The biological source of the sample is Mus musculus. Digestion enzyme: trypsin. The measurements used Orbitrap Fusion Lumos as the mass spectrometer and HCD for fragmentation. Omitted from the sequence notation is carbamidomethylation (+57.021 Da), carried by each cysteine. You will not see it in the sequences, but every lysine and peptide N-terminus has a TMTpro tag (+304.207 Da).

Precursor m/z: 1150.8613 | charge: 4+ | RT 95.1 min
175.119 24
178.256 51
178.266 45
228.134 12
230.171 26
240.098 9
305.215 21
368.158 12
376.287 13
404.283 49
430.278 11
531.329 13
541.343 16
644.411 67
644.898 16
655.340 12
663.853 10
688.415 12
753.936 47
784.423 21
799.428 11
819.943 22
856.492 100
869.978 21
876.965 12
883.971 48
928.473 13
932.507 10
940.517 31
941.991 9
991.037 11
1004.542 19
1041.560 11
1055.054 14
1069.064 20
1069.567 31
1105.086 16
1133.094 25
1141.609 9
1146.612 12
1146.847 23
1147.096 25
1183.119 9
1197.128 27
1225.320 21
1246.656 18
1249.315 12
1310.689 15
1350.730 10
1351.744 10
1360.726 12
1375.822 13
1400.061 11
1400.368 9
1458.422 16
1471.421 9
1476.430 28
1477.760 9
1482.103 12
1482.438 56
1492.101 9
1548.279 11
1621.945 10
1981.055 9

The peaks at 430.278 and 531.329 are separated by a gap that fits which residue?
Gap 101.051: threonine (T), residue mass 101.048.

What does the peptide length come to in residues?
Length: 34 residues.

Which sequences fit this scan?
VHEEEIRELQAQLQEQQVQVEMDMSKPDLTAALR (secure)

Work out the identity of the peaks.
y_1	175.119
int. QV	228.134
intact tag	305.215
a_1	376.287
b_1	404.283
y_4	430.278
y_5	531.329
b_2	541.343
y_6	644.411
y_9++	644.898
b_8-NH3++	655.340
b_8++	663.853
y_10++	688.415
y_11++	753.936
b_10++	784.423
b_4	799.428
b_11++	819.943
y_8	856.492
y_13++	876.965
b_12++	883.971
b_5	928.473
b_13++	940.517
y_15++	991.037
b_14++	1004.542
b_6	1041.560
y_16++	1055.054
b_15++	1069.064
b_15++ 13C	1069.567
b_16++	1133.094
p-NH3++++	1146.612
b_17++	1197.128
b_18++	1246.656
b_19++	1310.689
y_10	1375.822
y_15	1981.055

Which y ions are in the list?
y1, y4, y5, y6, y8, y9, y10, y11, y13, y15 and y16.